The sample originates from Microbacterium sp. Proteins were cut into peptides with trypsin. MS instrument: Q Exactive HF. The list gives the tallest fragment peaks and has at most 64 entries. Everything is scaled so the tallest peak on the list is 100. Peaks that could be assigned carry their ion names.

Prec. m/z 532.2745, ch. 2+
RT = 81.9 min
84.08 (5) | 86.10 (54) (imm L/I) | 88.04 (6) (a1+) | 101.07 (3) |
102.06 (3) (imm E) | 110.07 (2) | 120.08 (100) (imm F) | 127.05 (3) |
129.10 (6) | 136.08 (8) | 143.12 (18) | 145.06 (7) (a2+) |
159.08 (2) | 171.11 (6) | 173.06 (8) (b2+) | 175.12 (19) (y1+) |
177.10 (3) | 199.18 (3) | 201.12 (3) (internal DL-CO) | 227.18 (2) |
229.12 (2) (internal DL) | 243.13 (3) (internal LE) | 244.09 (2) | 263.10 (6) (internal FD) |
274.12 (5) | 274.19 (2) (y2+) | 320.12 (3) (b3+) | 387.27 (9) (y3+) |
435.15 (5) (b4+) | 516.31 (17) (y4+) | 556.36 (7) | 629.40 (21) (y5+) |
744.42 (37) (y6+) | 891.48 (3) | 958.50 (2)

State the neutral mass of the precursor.
From (m/z − 1.00728) × 2 we get 1062.534 Da.

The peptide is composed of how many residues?
9 residues long.

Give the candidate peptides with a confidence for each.
DGFDLELVR
Conf.: almost certain, 99%

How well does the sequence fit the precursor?
Calc. m/z 532.2746, error -0.1 ppm.

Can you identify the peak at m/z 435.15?
m/z 435.15 is b4+: the first 4 residues (DGFD), charge 1+.

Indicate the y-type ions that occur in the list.
y1, y2, y3, y4, y5 and y6.